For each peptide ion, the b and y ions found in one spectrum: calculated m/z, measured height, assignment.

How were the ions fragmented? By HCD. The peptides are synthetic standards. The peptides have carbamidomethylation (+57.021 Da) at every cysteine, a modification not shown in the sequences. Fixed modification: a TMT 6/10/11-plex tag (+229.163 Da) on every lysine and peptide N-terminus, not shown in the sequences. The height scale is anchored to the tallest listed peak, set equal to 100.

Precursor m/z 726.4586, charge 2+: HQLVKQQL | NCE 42
495.288/100 (b2)
367.229/86 (b1)
608.372/70 (b3)
707.440/49 (b4)
745.477/48 (y4)
844.545/23 (y5)
957.629/23 (y6)
1085.688/22 (y7)
596.882/19 (b6^2+)
660.911/17 (b7^2+)
532.853/16 (b5^2+)

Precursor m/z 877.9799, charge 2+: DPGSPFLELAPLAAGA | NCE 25
1256.688/100 (y13)
499.287/63 (y6)
1185.635/22 (b9)
1072.551/18 (b8)
570.325/11 (y7)
586.303/10 (b4)
830.425/7 (b6)
943.509/7 (b7)
289.151/6 (y4)
345.197/6 (b1)
1466.809/3 (b12)
147.076/2 (y2)
683.409/1 (y8)

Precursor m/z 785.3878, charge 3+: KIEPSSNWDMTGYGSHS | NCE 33
758.414/100 (b9^2+)
415.281/53 (b3^2+)
243.109/38 (y2)
607.861/31 (b7^2+)
902.969/28 (b12^2+)
823.934/20 (b10^2+)
829.555/17 (b3)
874.458/17 (b11^2+)
387.162/13 (y4)
607.247/12 (y6)
700.901/12 (b8^2+)
550.839/10 (b6^2+)
330.141/9 (y3)
839.335/9 (y8)
1056.527/9 (b15^2+)
708.295/8 (y7)
984.500/8 (b13^2+)
1013.011/8 (b14^2+)
350.760/7 (b2^2+)
507.323/7 (b5^2+)
294.218/6 (b1^2+)
463.807/6 (b4^2+)
550.226/6 (y5)
587.428/6 (b1)
954.362/6 (y9)
700.512/4 (b2)
1214.714/4 (b7)
1140.442/3 (y10)
1525.601/2 (y14)
1515.821/1 (b9)

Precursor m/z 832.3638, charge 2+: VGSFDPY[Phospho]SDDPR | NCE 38
272.172/100 (y2)
735.387/24 (b5)
175.119/15 (y1)
329.239/6 (b1)
473.292/4 (b3)
386.260/3 (b2)
929.340/3 (y7)
1392.556/3 (b10)
620.361/2 (b4)

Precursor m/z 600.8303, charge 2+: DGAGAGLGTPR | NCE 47
658.336/100 (b6)
345.197/94 (b1)
272.172/55 (y2)
856.464/52 (y10)
175.119/48 (y1)
530.277/44 (b4)
601.314/39 (b5)
473.256/21 (b3)
828.441/21 (b8)
402.219/19 (b2)
771.420/16 (b7)
430.241/9 (y4)
373.219/5 (y3)
600.346/5 (y6)
728.405/5 (y8)
543.325/4 (y5)
799.442/4 (y9)
671.383/2 (y7)
400.225/1 (y9^2+)
929.489/1 (b9)

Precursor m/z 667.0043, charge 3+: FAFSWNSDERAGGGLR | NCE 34
408.228/100 (y8^2+)
175.119/23 (y1)
682.376/17 (b4)
343.706/15 (y7^2+)
530.305/11 (y6)
595.344/11 (b3)
1184.557/10 (b8)
377.239/8 (b1)
448.276/8 (b2)
811.887/8 (y15^2+)
776.369/6 (y14^2+)
856.405/6 (b14^2+)
912.947/6 (b15^2+)
459.267/5 (y5)
868.456/5 (b5)
702.834/3 (y13^2+)
735.354/3 (b10^2+)
815.448/2 (y8)
982.498/2 (b6)